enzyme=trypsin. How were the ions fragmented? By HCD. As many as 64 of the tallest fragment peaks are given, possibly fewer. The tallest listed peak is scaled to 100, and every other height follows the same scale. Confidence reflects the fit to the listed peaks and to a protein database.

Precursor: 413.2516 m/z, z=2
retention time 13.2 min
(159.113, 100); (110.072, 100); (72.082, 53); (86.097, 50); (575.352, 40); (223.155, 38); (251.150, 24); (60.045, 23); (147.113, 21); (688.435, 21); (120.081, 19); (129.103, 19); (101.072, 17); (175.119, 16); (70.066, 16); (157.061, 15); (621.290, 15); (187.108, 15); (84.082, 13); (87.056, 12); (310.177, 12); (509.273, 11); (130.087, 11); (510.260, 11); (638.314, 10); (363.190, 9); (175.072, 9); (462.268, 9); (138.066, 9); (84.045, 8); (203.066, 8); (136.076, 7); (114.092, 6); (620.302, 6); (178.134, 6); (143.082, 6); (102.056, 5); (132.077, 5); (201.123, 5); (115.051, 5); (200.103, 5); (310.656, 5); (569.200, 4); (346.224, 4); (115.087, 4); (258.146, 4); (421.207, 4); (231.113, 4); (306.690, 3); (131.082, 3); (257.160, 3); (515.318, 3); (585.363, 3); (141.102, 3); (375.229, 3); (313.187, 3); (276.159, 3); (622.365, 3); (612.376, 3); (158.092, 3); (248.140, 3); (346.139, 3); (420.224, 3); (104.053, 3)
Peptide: HLLSTVR 99%
Modified residues: none | Mass error: +2.2 ppm | Cleavages seen: 4 of 6 | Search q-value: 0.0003 | Neutral mass: 824.489 Da | Residues whose order the peaks leave open: S4-V6
Labelled peaks: 110.072 [H immonium] | 72.082 [V immonium] | 86.097 [L/I immonium] | 575.352 [y(5)] | 223.155 [a(2)] | 251.150 [b(2)] | 60.045 [S immonium] | 688.435 [y(6)] | 175.119 [y(1)] | 462.268 [y(4)] | 201.123 [internal-LS] | 346.224 [b(3)-18] | 257.160 [y(2)-17] | 158.092 [y(1)-17]